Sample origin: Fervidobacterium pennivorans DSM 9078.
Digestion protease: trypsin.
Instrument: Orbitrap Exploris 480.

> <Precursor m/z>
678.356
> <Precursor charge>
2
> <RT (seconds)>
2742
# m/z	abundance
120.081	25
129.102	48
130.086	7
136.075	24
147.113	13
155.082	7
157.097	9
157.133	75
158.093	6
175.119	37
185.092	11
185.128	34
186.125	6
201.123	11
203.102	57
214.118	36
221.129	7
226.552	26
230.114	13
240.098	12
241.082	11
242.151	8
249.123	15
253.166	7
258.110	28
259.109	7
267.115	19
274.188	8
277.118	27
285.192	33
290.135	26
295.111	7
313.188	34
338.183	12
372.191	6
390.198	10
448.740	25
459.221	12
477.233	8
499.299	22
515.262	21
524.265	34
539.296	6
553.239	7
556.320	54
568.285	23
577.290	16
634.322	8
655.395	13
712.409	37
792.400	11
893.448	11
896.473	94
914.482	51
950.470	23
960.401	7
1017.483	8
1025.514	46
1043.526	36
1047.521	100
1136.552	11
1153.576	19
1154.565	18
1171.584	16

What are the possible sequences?
AIQEW(+15.99)GVGPGAVR (confidence 0.90)

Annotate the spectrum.
y1+ +R = 175.119, y2+ +V = 274.188, y5+ +PGA = 499.299, y6+ +G = 556.320, y7+ +V = 655.395, y8+ +G = 712.409, y9+ +W(+15.99) = 914.482, y10+ +E = 1043.526, y11+ +Q = 1171.584, b2+ +AI = 185.128, b3+ +Q = 313.188, y1-NH3+ = 158.093, y6-NH3+ = 539.296, y10-H2O+ = 1025.514, y11-H2O+ = 1153.576, y11-NH3+ = 1154.565, y11-H2O++ = 577.290, y12-NH3++ = 634.322, a2+ = 157.133, a3+ = 285.192, GVG internal = 214.118

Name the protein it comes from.
8-amino-7-ketopelargonate synthase (Ferpe_1636, H9UDV1), residues 65 to 77.

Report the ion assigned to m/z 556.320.
The peak at m/z 556.320 is assigned to y6+, which represents the last 6 residues (GPGAVR), charge 1+.

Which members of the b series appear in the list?
b2 and b3.